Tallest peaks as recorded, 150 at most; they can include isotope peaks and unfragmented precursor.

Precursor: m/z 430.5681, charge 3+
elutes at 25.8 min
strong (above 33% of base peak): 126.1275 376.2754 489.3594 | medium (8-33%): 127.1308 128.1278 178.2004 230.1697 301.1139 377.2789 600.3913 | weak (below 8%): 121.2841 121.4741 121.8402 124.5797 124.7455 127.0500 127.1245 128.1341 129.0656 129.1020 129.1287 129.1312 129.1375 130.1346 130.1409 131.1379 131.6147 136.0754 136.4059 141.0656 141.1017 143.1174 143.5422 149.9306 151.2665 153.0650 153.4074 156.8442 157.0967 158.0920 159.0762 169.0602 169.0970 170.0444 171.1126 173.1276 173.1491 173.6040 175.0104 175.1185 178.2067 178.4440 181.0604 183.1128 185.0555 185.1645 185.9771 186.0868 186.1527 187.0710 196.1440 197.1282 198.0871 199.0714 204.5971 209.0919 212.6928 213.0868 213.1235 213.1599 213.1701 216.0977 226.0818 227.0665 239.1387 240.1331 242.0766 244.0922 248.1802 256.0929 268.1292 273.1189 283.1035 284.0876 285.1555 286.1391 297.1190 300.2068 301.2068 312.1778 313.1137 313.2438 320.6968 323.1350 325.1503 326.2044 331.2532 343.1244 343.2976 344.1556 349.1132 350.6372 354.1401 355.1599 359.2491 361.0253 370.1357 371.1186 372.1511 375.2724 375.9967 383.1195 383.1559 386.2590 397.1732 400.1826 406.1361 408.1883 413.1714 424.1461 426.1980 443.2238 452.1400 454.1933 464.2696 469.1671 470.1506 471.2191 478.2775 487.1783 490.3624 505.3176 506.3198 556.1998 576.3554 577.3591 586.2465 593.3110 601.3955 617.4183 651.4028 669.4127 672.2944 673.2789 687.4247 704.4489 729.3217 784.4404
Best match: VGENADSQIK(tmt)
Est. probability: 99%
Next best: none
Theoretical neutral mass: 1288.6826 Da | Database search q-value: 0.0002 | Observed mass: 1288.682 Da | Stretches of unproven order: V1-G2
Fragment ions:
mz,ion
376.2754,y(1)
489.3594,y(2)
617.4183,y(3)
704.4489,y(4)
157.0967,b(2)
286.1391,b(3)
400.1826,b(4)
471.2191,b(5)
586.2465,b(6)
673.2789,b(7)
359.2491,y(1)-NH3
600.3913,y(3)-NH3
687.4247,y(4)-NH3
268.1292,b(3)-H2O
383.1559,b(4)-NH3
454.1933,b(5)-NH3
443.2238,a(5)
158.0920,internal NA-CO
159.0762,internal GE-CO
169.0602,internal GE-H2O
186.0868,internal NA
187.0710,internal GE
198.0871,internal SQ-H2O
216.0977,internal SQ
226.0818,internal EN-H2O
244.0922,internal EN
283.1035,internal GEN-H2O
301.1139,internal GEN
372.1511,internal GENA
230.1697,tag ion
126.1275,reporter ion
127.1245,reporter ion
127.1308,reporter ion
128.1278,reporter ion
128.1341,reporter ion
129.1287,reporter ion
129.1312,reporter ion
129.1375,reporter ion
130.1346,reporter ion
130.1409,reporter ion
131.1379,reporter ion
377.2789,y(1) M+1
490.3624,y(2) M+1
601.3955,y(3)-NH3 M+1

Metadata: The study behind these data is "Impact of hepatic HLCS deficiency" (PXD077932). Organism of origin: Mus musculus. Sample details: run type: fraction series; material: liver; genotype: Hlcs floxed; time: 24 h fasted; tmt mix: eGFP-injected control and iCre-injected Hlcs liver knockout; fraction: 13. Protein cleavage by trypsin. The measurements used Orbitrap Fusion Lumos as the mass spectrometer and HCD for fragmentation.